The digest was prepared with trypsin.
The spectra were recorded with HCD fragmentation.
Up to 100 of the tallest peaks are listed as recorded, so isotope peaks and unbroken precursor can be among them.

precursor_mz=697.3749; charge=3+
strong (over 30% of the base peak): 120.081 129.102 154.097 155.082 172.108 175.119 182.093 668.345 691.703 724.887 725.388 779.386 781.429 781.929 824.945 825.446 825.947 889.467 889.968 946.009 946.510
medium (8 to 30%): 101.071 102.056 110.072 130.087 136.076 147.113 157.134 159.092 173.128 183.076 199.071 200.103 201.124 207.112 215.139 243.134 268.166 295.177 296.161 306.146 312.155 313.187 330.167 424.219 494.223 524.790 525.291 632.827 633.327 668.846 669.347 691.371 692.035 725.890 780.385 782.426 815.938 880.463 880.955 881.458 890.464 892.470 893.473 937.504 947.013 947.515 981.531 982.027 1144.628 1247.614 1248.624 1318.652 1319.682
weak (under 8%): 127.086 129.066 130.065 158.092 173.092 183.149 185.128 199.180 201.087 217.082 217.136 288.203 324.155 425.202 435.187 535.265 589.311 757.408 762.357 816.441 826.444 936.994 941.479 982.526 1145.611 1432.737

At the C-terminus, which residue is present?
Arginine, R.

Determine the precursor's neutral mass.
Mass (neutral) 2089.103 Da, computed as (m/z − 1.00728) × 3.

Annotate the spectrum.
175.12 (y1 +R), 288.20 (y2 +L), 535.27 (y4 +SC[Carbamidomethyl]), 779.39 (y6 +PF), 892.47 (y7 +L), 524.79 (y8²⁺ +R), 589.31 (y9²⁺ +E), 632.83 (y10²⁺ +S), 668.35 (y11²⁺ +A), 724.89 (y12²⁺ +L), 781.43 (y13²⁺ +I), 824.95 (y14²⁺ +S), 889.47 (y15²⁺ +E), 946.01 (y16²⁺ +L), 981.53 (y17²⁺ +A), 200.10 (b2 +QA), 313.19 (b3 +L), 158.09 (y1-NH3), 762.36 (y6-NH3), 1247.61 (y10-NH3), 1318.65 (y11-NH3), 815.94 (y14-H2O²⁺), 880.46 (y15-H2O²⁺), 936.99 (y16-H2O²⁺), 182.09 (b2-H2O), 183.08 (b2-NH3), 295.18 (b3-H2O), 296.16 (b3-NH3), 424.22 (b4-H2O), 425.20 (b4-NH3), 101.07 (a1), 172.11 (a2), 691.37 (precursor-H2O³⁺), 691.70 (precursor-NH3³⁺), 157.13 (internal AL-CO), 173.13 (internal SI-CO), 185.13 (internal AL), 199.07 (internal ES-H2O), 201.12 (internal SI), 215.14 (internal LE-CO), 217.08 (internal ES), 243.13 (internal LE), 312.16 (internal LES-H2O), 330.17 (internal LES), 102.06 (immonium E), 120.08 (immonium F), 525.29 (y8²⁺ iso1), 633.33 (y10²⁺ iso1), 668.85 (y11²⁺ iso1), 669.35 (y11²⁺ iso2), 692.04 (precursor-NH3³⁺ iso1), 725.39 (y12²⁺ iso1), 725.89 (y12²⁺ iso2), 780.39 (y6 iso1), 781.93 (y13²⁺ iso1), 782.43 (y13²⁺ iso2), 816.44 (y14-H2O²⁺ iso1), 825.45 (y14²⁺ iso1), 825.95 (y14²⁺ iso2), 826.44 (y14²⁺ iso3), 889.97 (y15²⁺ iso1), 890.46 (y15²⁺ iso2), 893.47 (y7 iso1), 937.50 (y16-H2O²⁺ iso1), 946.51 (y16²⁺ iso1), 947.01 (y16²⁺ iso2), 947.52 (y16²⁺ iso3), 982.03 (y17²⁺ iso1), 982.53 (y17²⁺ iso2), 1248.62 (y10-NH3 iso1)

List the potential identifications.
QALESILASERLPFSC[Carbamidomethyl]LR - secure, 99%

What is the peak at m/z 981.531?
Assignment for m/z 981.531: y17²⁺, i.e. the last 17 residues (ALESILASERLPFSCLR), charge 2+.

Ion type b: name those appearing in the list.
b2 and b3.

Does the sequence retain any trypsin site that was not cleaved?
1, located after R11.

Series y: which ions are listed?
y1, y2, y4, y6, y7, y8, y9, y10, y11, y12, y13, y14, y15, y16 and y17.